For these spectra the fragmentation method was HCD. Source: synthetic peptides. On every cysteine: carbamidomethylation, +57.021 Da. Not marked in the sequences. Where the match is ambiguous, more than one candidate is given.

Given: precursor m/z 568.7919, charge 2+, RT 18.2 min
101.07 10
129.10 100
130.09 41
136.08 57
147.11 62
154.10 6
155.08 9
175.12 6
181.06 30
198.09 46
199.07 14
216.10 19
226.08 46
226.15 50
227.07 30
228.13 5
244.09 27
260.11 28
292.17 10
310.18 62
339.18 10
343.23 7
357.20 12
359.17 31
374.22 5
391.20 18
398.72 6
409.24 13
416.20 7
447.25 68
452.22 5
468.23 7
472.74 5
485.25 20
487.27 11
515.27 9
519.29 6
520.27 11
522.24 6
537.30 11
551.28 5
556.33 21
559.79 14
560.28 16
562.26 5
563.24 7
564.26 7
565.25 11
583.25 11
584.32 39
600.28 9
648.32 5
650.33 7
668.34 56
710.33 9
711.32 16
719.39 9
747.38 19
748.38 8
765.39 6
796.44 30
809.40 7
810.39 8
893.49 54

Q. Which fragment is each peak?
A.
| m/z | ion |
|---|---|
| 147.11 | y1+ +K |
| 310.18 | y2+ +Y |
| 409.24 | y3+ +V |
| 537.30 | y4+ +Q |
| 668.34 | y5+ +M |
| 796.44 | y6+ +K |
| 398.72 | y6++ |
| 893.49 | y7+ +P |
| 447.25 | y7++ |
| 244.09 | b2+ +QD |
| 600.28 | b5+ +PKM |
| 129.10 | y1-H2O+ |
| 130.09 | y1-NH3+ |
| 292.17 | y2-H2O+ |
| 519.29 | y4-H2O+ |
| 520.27 | y4-NH3+ |
| 226.08 | b2-H2O+ |
| 227.07 | b2-NH3+ |
| 452.22 | b4-NH3+ |
| 583.25 | b5-NH3+ |
| 710.33 | b6-H2O+ |
| 711.32 | b6-NH3+ |
| 809.40 | b7-H2O+ |
| 810.39 | b7-NH3+ |
| 101.07 | a1+ |
| 216.10 | a2+ |
| 559.79 | prec-H2O++ |
| 560.28 | prec-NH3++ |
| 226.15 | internal PK |
| 228.13 | internal QV |
| 260.11 | internal MQ |
| 357.20 | internal PKM |
| 359.17 | internal MQV |
| 485.25 | internal PKMQ |
| 487.27 | internal KMQV |
| 522.24 | internal MQVY |
| 584.32 | internal PKMQV |
| 747.38 | internal PKMQVY |
| 136.08 | Y immonium |

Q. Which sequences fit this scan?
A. QDPKMQVYK
Certainty: 99%

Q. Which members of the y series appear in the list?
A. y1, y2, y3, y4, y5, y6 and y7.